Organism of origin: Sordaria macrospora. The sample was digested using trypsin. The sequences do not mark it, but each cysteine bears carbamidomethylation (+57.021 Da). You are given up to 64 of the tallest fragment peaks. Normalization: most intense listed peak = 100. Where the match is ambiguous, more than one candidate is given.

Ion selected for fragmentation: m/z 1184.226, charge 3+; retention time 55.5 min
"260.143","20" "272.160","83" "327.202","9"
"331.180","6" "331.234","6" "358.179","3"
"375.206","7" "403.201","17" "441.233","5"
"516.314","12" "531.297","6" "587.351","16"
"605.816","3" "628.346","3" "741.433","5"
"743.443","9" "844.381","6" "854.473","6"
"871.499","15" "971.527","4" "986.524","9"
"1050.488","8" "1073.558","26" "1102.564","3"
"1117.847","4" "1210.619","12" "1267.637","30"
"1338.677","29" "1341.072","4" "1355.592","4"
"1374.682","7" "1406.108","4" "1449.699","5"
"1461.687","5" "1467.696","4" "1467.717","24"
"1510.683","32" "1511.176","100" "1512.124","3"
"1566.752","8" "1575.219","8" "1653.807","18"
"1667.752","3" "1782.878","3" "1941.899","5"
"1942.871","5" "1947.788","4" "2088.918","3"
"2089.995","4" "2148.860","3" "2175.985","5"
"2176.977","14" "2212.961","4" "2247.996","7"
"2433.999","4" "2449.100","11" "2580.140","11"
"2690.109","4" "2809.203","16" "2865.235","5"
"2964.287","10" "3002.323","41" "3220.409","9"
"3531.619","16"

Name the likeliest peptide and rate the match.
SIAMKPITEMSNASFCESVEAGHSDQGVAGQIAK
Probability: 99%

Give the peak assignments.
m/z 1511.176: y29 2+ iso1
m/z 272.160: b3
m/z 3002.323: y29-H2O
m/z 1510.683: y29 2+
m/z 1267.637: y13
m/z 1338.677: y14
m/z 1073.558: y11
m/z 1467.717: y15
m/z 260.143: internal MK
m/z 1653.807: y17
m/z 403.201: b4
m/z 587.351: y6
m/z 871.499: y9
m/z 2176.977: y21
m/z 1210.619: y12
m/z 516.314: y5
m/z 2449.100: y24
m/z 2580.140: y25
m/z 2964.287: b28
m/z 986.524: y10
m/z 3220.409: b31
m/z 743.443: y8
m/z 2247.996: y22
m/z 375.206: a4
m/z 1374.682: b13
m/z 331.234: y3
m/z 854.473: y9-NH3
m/z 531.297: b5
m/z 331.180: internal AMK
m/z 2865.235: b27
m/z 1449.699: y15-H2O
m/z 1942.871: y19
m/z 741.433: b7
m/z 1461.687: b14
m/z 441.233: internal PITE
m/z 2212.961: b20
m/z 971.527: b9
m/z 1102.564: b10
m/z 1782.878: y18
m/z 628.346: b6
m/z 605.816: y12 2+